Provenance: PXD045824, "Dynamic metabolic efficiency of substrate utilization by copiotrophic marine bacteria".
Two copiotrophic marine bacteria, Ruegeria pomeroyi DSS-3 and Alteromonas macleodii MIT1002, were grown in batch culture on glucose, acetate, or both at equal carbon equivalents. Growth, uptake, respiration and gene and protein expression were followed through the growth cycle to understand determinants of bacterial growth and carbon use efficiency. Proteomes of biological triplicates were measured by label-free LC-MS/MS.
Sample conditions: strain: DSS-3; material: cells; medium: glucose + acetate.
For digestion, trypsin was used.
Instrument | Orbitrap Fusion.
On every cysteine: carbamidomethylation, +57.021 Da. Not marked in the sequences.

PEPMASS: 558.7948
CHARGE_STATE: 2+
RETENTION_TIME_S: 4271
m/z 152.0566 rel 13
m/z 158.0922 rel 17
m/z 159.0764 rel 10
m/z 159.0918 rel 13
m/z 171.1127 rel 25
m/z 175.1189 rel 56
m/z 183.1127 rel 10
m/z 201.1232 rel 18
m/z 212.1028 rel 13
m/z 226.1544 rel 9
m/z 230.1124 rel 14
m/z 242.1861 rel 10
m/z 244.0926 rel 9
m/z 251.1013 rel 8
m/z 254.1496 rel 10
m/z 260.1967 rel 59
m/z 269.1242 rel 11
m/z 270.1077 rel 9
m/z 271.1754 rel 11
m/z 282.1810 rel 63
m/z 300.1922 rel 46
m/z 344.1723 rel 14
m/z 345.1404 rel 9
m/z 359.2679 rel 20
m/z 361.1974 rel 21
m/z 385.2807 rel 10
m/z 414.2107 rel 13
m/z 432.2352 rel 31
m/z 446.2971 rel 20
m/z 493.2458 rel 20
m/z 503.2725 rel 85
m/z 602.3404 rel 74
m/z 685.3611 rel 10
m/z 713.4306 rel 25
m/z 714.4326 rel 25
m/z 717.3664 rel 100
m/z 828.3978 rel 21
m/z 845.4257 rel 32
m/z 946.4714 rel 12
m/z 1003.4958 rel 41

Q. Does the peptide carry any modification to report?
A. None.

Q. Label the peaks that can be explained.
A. 175.12 y1; 361.20 y2; 432.24 y3; 503.27 y4; 602.34 y5; 717.37 y6; 845.43 y7; 946.47 y8; 1003.50 y9; 171.11 b2; 158.09 y1-NH3; 344.17 y2-NH3; 828.40 y7-NH3; 414.21 y7-H2O++; 493.25 y9-H2O++; 254.15 b3-H2O; 159.08 internal GT; 212.10 internal TQ-H2O; 230.11 internal TQ; 244.09 internal QD; 345.14 internal TQD; 159.09 immonium W

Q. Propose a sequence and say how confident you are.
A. LGTQDVAAWR
ID confidence: 0.99
Other contenders: none